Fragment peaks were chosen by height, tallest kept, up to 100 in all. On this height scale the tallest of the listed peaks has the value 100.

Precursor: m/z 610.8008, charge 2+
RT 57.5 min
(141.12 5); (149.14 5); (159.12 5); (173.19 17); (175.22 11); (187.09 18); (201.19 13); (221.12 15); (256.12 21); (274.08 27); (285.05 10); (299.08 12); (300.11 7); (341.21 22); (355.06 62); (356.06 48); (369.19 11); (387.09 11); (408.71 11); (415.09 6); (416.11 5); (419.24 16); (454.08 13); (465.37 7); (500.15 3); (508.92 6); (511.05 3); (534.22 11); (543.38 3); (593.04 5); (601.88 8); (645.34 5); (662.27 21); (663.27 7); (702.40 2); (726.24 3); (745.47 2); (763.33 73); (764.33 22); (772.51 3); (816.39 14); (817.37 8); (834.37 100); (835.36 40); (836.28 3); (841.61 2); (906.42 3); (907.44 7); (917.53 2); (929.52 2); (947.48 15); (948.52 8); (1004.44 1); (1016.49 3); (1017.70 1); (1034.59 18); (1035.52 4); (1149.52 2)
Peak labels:
- 159.12: a2
- 175.22: y1
- 187.09: b2
- 256.12: b3-H2O
- 274.08: b3
- 369.19: b4-H2O
- 387.09: b4
- 408.71: y7-H2O(2+)
- 419.24: y3
- 534.22: y4
- 601.88: precursor-H2O(2+)
- 645.34: y5-NH3
- 662.27: y5
- 663.27: y5 13C
- 745.47: y6-H2O
- 763.33: y6
- 764.33: y6 13C
- 816.39: y7-H2O
- 834.37: y7
- 835.36: y7 13C
- 929.52: y8-H2O
- 947.48: y8
- 948.52: y8 13C
- 1016.49: y9-H2O
- 1034.59: y9
- 1035.52: y9 13C
- 1149.52: y10
First choice: ADSLATQDLMR
Assignment confidence: 99%
Other contenders: -
PTMs: none
Elemental formula: C49H85N15O19S
Precursor error: +0.3 ppm
Matched intensity: 62%
Cleavages seen: 9 of 10
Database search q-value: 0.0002
Measured neutral mass: 1219.587 Da
Residues the ladder does not order: L9-M10

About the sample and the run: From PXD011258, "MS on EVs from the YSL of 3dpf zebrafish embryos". Sampled organism(s): Danio rerio. Sample conditions: material: extracellular vesicles. Protease for the digest: trypsin. The instrument in this experiment was LTQ Orbitrap; ions were fragmented by HCD. MS2 resolution: low (0.5 m/z tolerance).